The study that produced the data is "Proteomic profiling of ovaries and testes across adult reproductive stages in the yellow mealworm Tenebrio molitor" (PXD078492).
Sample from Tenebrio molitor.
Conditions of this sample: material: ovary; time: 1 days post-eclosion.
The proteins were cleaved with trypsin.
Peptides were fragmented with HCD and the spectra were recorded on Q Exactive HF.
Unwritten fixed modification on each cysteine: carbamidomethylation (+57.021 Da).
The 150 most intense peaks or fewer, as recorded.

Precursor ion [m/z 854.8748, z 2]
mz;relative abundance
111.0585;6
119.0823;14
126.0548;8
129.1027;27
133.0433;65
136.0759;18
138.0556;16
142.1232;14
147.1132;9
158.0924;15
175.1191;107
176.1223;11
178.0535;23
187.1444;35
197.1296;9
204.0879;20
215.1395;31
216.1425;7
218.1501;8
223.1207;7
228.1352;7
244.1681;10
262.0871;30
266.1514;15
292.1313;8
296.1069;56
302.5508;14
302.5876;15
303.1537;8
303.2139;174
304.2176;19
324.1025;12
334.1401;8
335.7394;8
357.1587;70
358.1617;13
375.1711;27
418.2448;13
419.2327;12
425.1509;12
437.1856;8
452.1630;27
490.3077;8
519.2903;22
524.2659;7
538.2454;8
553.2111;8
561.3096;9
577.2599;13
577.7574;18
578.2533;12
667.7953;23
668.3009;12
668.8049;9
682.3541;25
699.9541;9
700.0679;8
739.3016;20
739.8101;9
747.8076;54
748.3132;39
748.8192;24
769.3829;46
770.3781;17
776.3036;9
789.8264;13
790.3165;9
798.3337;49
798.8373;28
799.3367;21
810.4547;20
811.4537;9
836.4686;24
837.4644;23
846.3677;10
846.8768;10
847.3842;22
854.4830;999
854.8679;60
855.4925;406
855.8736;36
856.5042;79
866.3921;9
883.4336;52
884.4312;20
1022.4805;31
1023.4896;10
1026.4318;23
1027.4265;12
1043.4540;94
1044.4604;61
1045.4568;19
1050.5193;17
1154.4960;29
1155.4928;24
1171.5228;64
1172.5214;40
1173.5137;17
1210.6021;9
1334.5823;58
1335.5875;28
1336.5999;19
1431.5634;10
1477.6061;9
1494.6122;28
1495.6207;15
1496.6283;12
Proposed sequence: ITCYQCNSYTDKR 99%
Mods: only the fixed ones
Molecular formula: C70H109N21O25S2
Precursor mass error: +0.3 ppm
Explained intensity: 46%
Backbone bonds with an ion: 12 of 12
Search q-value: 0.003
From protein: Protein quiver (GEV33_008142, A0A8J6HHU1)
Taxon: Tenebrio molitor
Peptide ends: one end was not made by the enzyme
Peak annotations:
- y_2, 303.2139
- y_1, 175.1191
- y_8, 1043.4540
- b_3-H2O, 357.1587
- imm. C(cam), 133.0433
- y_9, 1171.5228
- y_8 13C, 1044.4604
- y_10, 1334.5823
- internal-CY-CO, 296.1069
- y_11^2+, 747.8076
- y_7, 883.4336
- y_12^2+, 798.3337
- y_6, 769.3829
- y_9 13C, 1172.5214
- y_11^2+ 13C, 748.3132
- a_2, 187.1444
- b_2, 215.1395
- internal-TC, 262.0871
- y_9-NH3, 1154.4960
- y_10 13C, 1335.5875
- y_12^2+ 13C, 798.8373
- y_11, 1494.6122
- internal-CYQ, 452.1630
- b_3, 375.1711
- y_5, 682.3541
- y_11^2+ 13C2, 748.8192
- y_9-NH3 13C, 1155.4928
- y_8-NH3, 1026.4318
- y_10^2+, 667.7953
- y_4, 519.2903
- y_12^2+ 13C2, 799.3367
- y_11-NH3^2+, 739.3016
- y_7 13C, 884.4312
- y_8 13C2, 1045.4568
- y_2 13C, 304.2176
- y_10 13C2, 1336.5999
- y_9-H2O^2+ 13C, 577.7574
- imm. Y, 136.0759
- y_11 13C, 1495.6207
- y_1-NH3, 158.0924
- y_3, 418.2448
- b_3-H2O 13C, 358.1617
- y_9-H2O^2+, 577.2599
- y_12-NH3^2+, 789.8264
- y_8-NH3 13C, 1027.4265
- internal-TCY, 425.1509
- internal-CY, 324.1025
- y_11 13C2, 1496.6283
- y_10^2+ 13C, 668.3009
- y_1 13C, 176.1223
- precursor-NH3^2+ 13C, 846.8768
- precursor-NH3^2+, 846.3677
- y_11-NH3^2+ 13C, 739.8101
- b_2-H2O, 197.1296
- y_10^2+ 13C2, 668.8049
- internal-YQ, 292.1313
- internal-TCYQ, 553.2111
- b_2 13C, 216.1425